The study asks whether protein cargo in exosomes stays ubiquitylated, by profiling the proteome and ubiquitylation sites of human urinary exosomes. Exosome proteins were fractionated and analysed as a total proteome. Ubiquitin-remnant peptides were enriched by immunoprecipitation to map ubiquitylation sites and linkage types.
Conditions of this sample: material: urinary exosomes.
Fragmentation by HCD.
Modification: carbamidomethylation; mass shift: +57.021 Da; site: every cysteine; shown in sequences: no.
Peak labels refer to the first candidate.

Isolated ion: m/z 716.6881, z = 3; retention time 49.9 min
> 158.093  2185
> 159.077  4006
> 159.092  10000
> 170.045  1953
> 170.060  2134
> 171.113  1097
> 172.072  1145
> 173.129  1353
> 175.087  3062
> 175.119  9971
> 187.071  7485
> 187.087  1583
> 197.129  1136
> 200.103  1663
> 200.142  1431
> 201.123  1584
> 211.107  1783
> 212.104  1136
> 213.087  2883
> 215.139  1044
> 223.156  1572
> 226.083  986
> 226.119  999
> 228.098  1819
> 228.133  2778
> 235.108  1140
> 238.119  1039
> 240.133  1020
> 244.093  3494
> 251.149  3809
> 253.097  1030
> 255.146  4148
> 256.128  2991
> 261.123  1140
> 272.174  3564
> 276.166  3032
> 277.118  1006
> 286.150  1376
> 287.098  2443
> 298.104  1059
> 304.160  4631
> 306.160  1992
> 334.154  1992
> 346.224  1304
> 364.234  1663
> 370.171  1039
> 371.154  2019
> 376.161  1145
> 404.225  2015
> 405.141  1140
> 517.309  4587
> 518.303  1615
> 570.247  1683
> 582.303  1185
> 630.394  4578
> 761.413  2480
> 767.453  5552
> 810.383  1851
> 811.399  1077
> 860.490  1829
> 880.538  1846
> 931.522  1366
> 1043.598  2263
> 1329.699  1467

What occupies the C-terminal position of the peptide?
Arginine, written R.

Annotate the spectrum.
| m/z | ion |
|---|---|
| 158.093 | y1-NH3 |
| 159.077 | a2 |
| 159.092 | imm W |
| 171.113 | int(LG) |
| 172.072 | int(GN) |
| 175.119 | y1 |
| 187.071 | b2 |
| 197.129 | int(LT-H2O) |
| 215.139 | int(LT) |
| 223.156 | int(LH-CO) |
| 226.083 | b3-H2O |
| 244.093 | b3 |
| 251.149 | int(LH) |
| 277.118 | int(EF) |
| 286.150 | y2-NH3 |
| 287.098 | int(GND) |
| 306.160 | int(FW-CO) |
| 334.154 | int(FW) |
| 364.234 | int(LHL) |
| 404.225 | y3 |
| 517.309 | y4 |
| 630.394 | y5 |
| 767.453 | y6 |
| 880.538 | y7 |
| 1043.598 | y8 |
| 1329.699 | y11 |

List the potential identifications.
GEGEFWLGNDYLHLLTQR
Confidence in the match: 0.99
Close rivals: none

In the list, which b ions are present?
b2 and b3.

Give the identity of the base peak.
That peak, m/z 159.092, is imm W: the immonium ion of tryptophan.

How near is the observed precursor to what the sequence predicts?
Error in ppm: -0.5 (calculated m/z 716.6885).

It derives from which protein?
Fibrinogen alpha chain (FGA, P02671), residues 703 to 720.